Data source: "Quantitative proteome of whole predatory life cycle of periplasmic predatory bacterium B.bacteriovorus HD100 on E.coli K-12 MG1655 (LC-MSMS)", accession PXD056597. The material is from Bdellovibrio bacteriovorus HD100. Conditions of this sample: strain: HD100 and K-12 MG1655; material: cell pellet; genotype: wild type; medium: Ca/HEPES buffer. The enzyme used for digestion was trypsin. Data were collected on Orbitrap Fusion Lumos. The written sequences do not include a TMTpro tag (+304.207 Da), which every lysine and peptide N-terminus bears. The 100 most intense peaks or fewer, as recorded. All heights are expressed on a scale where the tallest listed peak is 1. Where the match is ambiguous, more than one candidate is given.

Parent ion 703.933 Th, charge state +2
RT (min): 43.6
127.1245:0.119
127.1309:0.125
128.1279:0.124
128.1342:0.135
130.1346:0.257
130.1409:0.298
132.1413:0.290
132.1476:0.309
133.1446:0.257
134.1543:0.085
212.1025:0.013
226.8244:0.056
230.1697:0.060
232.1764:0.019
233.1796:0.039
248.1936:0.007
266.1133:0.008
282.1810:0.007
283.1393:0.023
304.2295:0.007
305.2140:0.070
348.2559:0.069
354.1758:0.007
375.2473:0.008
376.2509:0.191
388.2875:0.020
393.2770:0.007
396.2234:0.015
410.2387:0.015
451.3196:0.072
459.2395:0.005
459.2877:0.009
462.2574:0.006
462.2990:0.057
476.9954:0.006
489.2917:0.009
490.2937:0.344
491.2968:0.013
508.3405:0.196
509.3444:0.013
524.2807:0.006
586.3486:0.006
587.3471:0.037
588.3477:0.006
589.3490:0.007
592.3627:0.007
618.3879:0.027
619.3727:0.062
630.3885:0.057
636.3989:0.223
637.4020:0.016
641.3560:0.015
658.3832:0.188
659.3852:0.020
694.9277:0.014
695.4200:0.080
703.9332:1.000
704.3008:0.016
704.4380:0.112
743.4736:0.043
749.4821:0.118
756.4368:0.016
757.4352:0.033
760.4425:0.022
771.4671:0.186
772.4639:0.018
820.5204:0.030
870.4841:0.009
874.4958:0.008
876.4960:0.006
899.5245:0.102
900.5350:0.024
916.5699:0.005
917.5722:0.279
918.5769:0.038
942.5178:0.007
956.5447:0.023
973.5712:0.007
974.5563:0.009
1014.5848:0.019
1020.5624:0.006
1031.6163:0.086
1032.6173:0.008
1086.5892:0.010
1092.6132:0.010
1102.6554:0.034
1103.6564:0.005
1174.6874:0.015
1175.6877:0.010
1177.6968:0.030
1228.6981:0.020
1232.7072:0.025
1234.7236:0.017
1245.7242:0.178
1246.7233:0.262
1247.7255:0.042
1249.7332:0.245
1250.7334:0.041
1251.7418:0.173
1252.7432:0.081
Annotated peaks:
* 127.1245 = reporter
* 127.1309 = reporter
* 128.1279 = reporter
* 128.1342 = reporter
* 130.1346 = reporter
* 130.1409 = reporter
* 132.1413 = reporter
* 132.1476 = reporter
* 133.1446 = reporter
* 134.1543 = reporter
* 212.1025 = int. NP
* 282.1810 = int. PAI
* 283.1393 = int. NPA
* 305.2140 = whole tag
* 348.2559 = a1
* 375.2473 = y4²⁺
* 376.2509 = b1
* 396.2234 = int. NPAI
* 410.2387 = int. PAIQ
* 451.3196 = y1
* 459.2877 = y6²⁺
* 462.2990 = a2
* 490.2937 = b2
* 491.2968 = b2 13C
* 508.3405 = y2
* 509.3444 = y2 13C
* 587.3471 = b3
* 588.3477 = b3 13C
* 618.3879 = y3-H2O
* 619.3727 = y3-NH3
* 630.3885 = a4
* 636.3989 = y3
* 637.4020 = y3 13C
* 641.3560 = b4-NH3
* 658.3832 = b4
* 659.3852 = b4 13C
* 694.9277 = precursor-H2O²⁺
* 695.4200 = precursor-NH3²⁺
* 703.9332 = precursor²⁺
* 704.4380 = precursor²⁺ 13C
* 743.4736 = a5
* 749.4821 = y4
* 771.4671 = b5
* 772.4639 = b5 13C
* 820.5204 = y5
* 899.5245 = b6
* 900.5350 = b6 13C
* 917.5722 = y6
* 918.5769 = y6 13C
* 956.5447 = b7
* 1014.5848 = y7-NH3
* 1031.6163 = y7
* 1032.6173 = y7 13C
ID: ANPAIQGK
Posterior probability: 0.99
Formula: C50[13C]14H109N13[15N]4O17
Calculated mass: 1405.8538 Da
Share of listed intensity explained: 79%
Bond coverage: 7 of 7
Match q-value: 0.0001
Protein match: Cysteine--tRNA ligase (cysS, Q6MKR7)
Position in protein: 385-392
Species: Bdellovibrio bacteriovorus
Order not shown by the fragments: none